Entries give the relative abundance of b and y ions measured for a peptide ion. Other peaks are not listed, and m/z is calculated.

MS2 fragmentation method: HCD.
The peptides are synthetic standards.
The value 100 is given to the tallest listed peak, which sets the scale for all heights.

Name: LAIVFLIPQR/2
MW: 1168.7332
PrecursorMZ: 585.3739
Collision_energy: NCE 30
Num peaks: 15
175.119 4 y1
185.128 36 b2
298.213 54 b3
303.178 1 y2
387.237 2 y6^2
397.281 14 b4
400.230 46 y3
513.314 35 y4
544.349 9 b5
626.398 42 y5
657.433 7 b6
773.467 100 y6
872.535 56 y7
985.619 11 y8
1056.656 5 y9

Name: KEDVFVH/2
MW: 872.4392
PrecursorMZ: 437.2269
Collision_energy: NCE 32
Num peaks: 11
156.077 100 y1
255.145 20 y2
258.145 5 b2
373.172 5 b3
402.214 8 y3
472.240 4 b4
501.282 5 y4
616.309 9 y5
619.309 6 b5
718.377 4 b6
745.352 12 y6

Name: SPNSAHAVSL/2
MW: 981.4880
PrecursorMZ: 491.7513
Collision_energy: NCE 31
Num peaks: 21
110.071 11 imm H
132.102 39 y1
185.092 24 b2
219.134 100 y2
297.635 55 b6^2
299.135 5 b3
318.202 3 y3
333.154 73 b7^2
382.688 34 b8^2
386.167 4 b4
426.204 7 b9^2
448.235 34 y9^2
457.204 6 b5
526.298 6 y5
594.263 27 b6
597.336 5 y6
665.300 66 b7
684.367 10 y7
764.369 38 b8
798.410 26 y8
851.401 9 b9

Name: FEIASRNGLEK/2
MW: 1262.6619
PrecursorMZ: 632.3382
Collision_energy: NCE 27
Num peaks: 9
147.113 40 y1
277.118 100 b2
494.283 100 y9^2
558.804 20 y10^2
803.437 40 y7
874.474 60 y8
987.558 60 y9
988.521 60 b9
1117.564 60 b10

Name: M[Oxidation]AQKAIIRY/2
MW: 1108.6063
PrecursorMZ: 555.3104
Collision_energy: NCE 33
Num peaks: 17
182.081 6 y1
219.080 20 b2
338.182 17 y2
347.138 26 b3
382.245 6 y6^2
446.274 6 y7^2
451.266 22 y3
464.773 13 b8^2
475.233 2 b4
481.793 13 y8^2
564.350 37 y4
635.388 100 y5
659.354 6 b6
763.482 72 y6
772.439 3 b7
891.541 40 y7
962.578 14 y8

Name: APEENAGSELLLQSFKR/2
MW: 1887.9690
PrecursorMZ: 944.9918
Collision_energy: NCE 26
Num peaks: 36
169.097 12 b2
175.119 27 y1
298.140 14 b3
303.214 7 y2
427.182 19 b4
450.282 9 y3
537.314 30 y4
541.225 28 b5
610.854 2 y10^2
612.262 31 b6
639.364 4 y11^2
665.373 36 y5
669.284 5 b7
674.883 7 y12^2
731.904 21 y13^2
756.316 3 b8
778.457 48 y6
796.426 36 y14^2
860.947 34 y15^2
885.358 9 b9
891.541 36 y7
909.473 93 y16^2
998.443 11 b10
1004.625 31 y8
1111.527 12 b11
1133.668 27 y9
1220.700 28 y10
1224.611 10 b12
1277.721 100 y11
1348.758 44 y12
1352.669 6 b13
1439.701 2 b14
1462.801 40 y13
1591.844 15 y14
1714.865 7 b16
1720.886 15 y15

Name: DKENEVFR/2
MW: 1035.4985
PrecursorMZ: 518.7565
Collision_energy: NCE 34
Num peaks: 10
175.119 44 y1
244.129 25 b2
322.187 18 y2
373.172 17 b3
421.256 22 y3
461.243 52 y7^2
550.298 20 y4
664.341 67 y5
715.326 2 b6
793.384 100 y6

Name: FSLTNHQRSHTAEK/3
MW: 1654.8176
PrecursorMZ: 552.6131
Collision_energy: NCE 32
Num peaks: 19
147.113 12 y1
235.108 17 b2
276.155 5 y2
347.193 5 y3
448.240 6 y4
449.239 2 b4
478.749 6 y8^2
547.279 18 y9^2
585.299 2 y5
604.300 18 y10^2
604.800 11 b10^2
654.824 67 y11^2
655.323 41 b11^2
672.331 3 y6
690.842 11 b12^2
711.366 79 y12^2
754.882 100 y13^2
828.432 4 y7
956.491 4 y8

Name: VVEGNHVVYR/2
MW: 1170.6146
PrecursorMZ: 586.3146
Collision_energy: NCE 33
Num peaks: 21
175.119 13 y1
199.144 37 b2
328.187 4 b3
337.193 9 y5^2
338.182 13 y2
394.214 5 y6^2
422.725 22 y7^2
437.251 22 y3
487.246 53 y8^2
499.251 1 b5
536.319 23 y4
536.780 54 y9^2
636.310 12 b6
673.378 21 y5
735.378 7 b7
787.421 9 y6
834.447 4 b8
844.442 45 y7
973.485 100 y8
997.510 3 b9
1072.553 9 y9